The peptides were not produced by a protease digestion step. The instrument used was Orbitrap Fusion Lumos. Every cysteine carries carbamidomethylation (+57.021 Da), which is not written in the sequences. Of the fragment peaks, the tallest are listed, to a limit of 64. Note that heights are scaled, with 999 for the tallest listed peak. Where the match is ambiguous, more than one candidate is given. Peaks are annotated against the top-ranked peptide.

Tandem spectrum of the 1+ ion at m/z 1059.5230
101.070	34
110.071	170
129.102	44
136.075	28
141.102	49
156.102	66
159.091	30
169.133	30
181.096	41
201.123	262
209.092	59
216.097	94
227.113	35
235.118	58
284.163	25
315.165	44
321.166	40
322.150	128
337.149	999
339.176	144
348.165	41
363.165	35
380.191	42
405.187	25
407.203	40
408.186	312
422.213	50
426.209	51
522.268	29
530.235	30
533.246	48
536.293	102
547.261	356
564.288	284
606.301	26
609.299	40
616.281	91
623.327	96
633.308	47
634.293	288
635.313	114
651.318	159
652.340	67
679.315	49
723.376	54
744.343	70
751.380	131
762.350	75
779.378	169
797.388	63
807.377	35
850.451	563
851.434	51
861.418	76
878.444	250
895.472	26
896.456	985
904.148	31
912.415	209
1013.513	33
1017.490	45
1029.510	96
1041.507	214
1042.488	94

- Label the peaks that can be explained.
  101.07: Q immonium, 136.08: Y immonium, 181.10: a2, 209.09: b2, 216.10: internal-SQ, 315.17: internal-SQV, 337.15: b3, 380.19: a4, 408.19: b4, 536.29: a5, 547.26: b5-NH3, 564.29: b5, 623.33: a6, 633.31: b6-H2O, 634.29: b6-NH3, 635.31: y5-NH3, 651.32: b6, 652.34: y5, 723.38: y6, 751.38: a7, 762.35: b7-NH3, 779.38: b7, 850.45: a8, 851.43: y7, 861.42: b8-NH3, 878.44: b8, 1041.51: parent-H2O, 1042.49: parent-NH3

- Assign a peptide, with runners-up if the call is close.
  #1 [-17.0265]-QPQARSQVY (prob. 99%)

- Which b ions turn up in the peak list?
  b2, b3, b4, b5, b6, b7 and b8.